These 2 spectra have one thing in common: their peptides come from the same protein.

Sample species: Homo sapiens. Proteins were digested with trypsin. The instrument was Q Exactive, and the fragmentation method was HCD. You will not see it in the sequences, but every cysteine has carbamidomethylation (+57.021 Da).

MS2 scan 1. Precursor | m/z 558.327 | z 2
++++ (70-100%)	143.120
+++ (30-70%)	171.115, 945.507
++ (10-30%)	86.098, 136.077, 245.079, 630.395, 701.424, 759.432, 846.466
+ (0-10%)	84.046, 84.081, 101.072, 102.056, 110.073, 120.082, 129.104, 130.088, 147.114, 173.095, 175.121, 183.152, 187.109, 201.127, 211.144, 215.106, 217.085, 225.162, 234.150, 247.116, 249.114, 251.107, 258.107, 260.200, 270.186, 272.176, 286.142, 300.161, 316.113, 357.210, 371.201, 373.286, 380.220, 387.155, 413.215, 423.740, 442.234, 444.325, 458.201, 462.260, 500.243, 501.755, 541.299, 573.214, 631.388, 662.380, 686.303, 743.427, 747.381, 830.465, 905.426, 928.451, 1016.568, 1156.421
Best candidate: VAVSPSLDLSK
Confidence in the match: 0.99
Annotation:
84.081	immonium K-NH3
86.098	immonium L/I
129.104	y(1)-H2O
130.088	y(1)-NH3
143.120	a(2)
147.114	y(1)
171.115	b(2)
187.109	int VS
201.127	int SL
234.150	y(2)
270.186	b(3)
380.220	y(7)(2+)
423.740	y(8)(2+)
462.260	y(4)
541.299	b(6)
662.380	y(6)
759.432	y(7)
846.466	y(8)
1016.568	y(10)

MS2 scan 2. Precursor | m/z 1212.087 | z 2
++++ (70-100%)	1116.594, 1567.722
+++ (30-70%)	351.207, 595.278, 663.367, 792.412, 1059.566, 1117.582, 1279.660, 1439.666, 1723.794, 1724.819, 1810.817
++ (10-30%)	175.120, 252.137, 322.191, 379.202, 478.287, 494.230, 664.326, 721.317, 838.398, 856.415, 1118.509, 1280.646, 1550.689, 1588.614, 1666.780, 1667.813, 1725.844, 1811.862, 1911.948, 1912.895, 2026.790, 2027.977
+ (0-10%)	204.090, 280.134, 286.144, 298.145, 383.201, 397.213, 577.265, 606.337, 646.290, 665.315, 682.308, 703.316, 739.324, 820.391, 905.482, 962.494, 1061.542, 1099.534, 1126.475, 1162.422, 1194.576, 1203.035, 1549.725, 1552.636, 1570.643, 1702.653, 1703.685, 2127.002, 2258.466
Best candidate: EPAVDTSGVQCYGPGIEGQGVFR
Confidence in the match: 0.99
Annotation:
175.120	y(1)
280.134	b(3)-H2O
286.144	int AVD
298.145	b(3)
322.191	y(2)
379.202	b(4)-H2O
397.213	b(4)
478.287	y(4)
494.230	b(5)-H2O
595.278	b(6)-H2O
606.337	y(5)
663.367	y(6)
682.308	b(7)-H2O
739.324	b(8)-H2O
792.412	y(7)
838.398	b(9)-H2O
856.415	b(9)
905.482	y(8)
962.494	y(9)
1059.566	y(10)
1099.534	y(11)-NH3
1116.594	y(11)
1126.475	b(11)-H2O
1279.660	y(12)
1439.666	y(13)
1549.725	y(14)-H2O
1550.689	y(14)-NH3
1567.722	y(14)
1666.780	y(15)
1723.794	y(16)
1911.948	y(18)

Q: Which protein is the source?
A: Filamin-A (FLNA, P21333).